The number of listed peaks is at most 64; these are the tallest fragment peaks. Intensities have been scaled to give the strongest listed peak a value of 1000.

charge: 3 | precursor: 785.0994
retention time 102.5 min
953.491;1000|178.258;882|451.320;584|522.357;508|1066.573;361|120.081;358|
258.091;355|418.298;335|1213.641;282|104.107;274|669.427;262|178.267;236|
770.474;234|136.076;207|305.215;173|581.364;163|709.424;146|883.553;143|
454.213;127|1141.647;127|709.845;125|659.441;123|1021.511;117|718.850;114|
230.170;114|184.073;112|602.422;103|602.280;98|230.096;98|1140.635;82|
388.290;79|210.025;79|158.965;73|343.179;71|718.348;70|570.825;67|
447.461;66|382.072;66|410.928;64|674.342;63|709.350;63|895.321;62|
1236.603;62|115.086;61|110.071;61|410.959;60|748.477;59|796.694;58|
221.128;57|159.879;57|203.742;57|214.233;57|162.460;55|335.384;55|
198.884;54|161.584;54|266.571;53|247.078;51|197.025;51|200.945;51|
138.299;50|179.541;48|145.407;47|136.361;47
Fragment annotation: 451.320 y1 +K(+304.21); 522.357 y2 +A; 669.427 y3 +F; 770.474 y4 +T; 883.553 y5 +L; 1140.635 y7 +PC(+57.02); 570.825 y7^2; 418.298 b1 +(+304.21)-I; 581.364 b2 +Y; 709.424 b3 +Q; 953.491 b5 +ED; 1066.573 b6 +I; 1213.641 b7 +F; 230.096 int PC(+57.02)-CO; 258.091 int PC(+57.02); 120.081 imm F; 136.076 imm Y; 305.215 cleaved tag
Sequence: (+304.21)-IYQEDIFPC(+57.02)LTFAK(+304.21)
Estimated confidence: 99%
Modifications: a TMTpro tag on the N-terminus, carbamidomethylation on C9 and a TMTpro tag on K14 | Error: +3.3 ppm | Explained intensity: 54% | Cleavages seen: 11 of 13 | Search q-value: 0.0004 | From protein: Rab-3A-interacting protein (Rab3ip, Q68EF0) | Location: 292-305 | Protein's organism: Mus musculus | Residues the ladder does not order: E4-D5, P8-C9

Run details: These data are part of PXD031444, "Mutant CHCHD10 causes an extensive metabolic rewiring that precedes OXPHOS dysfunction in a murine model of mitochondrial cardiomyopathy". The analysed material came from Mus musculus. Sample details: material: heart. Enzymatic digestion was performed using trypsin. Acquisition details: instrument Orbitrap Fusion Lumos, fragmentation HCD.